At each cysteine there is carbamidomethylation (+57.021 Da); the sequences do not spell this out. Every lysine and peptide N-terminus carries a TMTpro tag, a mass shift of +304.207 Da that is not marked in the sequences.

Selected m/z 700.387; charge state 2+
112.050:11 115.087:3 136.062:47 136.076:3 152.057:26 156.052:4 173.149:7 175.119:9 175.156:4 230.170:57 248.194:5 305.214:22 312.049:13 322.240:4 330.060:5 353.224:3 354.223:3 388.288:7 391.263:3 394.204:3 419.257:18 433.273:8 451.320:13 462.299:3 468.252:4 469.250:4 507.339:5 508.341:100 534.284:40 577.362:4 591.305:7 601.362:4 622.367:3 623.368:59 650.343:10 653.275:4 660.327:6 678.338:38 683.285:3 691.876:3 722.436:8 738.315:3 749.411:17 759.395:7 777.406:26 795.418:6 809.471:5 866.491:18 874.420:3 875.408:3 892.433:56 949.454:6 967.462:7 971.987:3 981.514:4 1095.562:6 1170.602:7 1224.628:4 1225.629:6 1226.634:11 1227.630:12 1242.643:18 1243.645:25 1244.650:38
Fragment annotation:
m/z 508.34: y2
m/z 623.37: y3
m/z 892.43: b6
m/z 534.28: b2
m/z 678.34: b4
m/z 777.41: b5
m/z 305.21: cleaved tag
m/z 866.49: y6
m/z 419.26: b1
m/z 749.41: a5
m/z 451.32: y1
m/z 650.34: a4
m/z 722.44: y4
m/z 591.31: b3
m/z 759.40: b5-H2O
m/z 660.33: b4-H2O
m/z 949.45: b7
m/z 809.47: y5
m/z 981.51: y7
m/z 874.42: b6-H2O
m/z 391.26: a1
m/z 875.41: b6-NH3
m/z 691.88: precursor-NH3²⁺
Suggested sequence: NDGSVDGK
Match confidence: 0.75

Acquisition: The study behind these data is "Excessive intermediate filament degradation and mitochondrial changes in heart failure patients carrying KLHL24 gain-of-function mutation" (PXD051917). The sample was taken from Homo sapiens. Digest: trypsin. Precursors were fragmented using HCD; instrument: Orbitrap Exploris 480.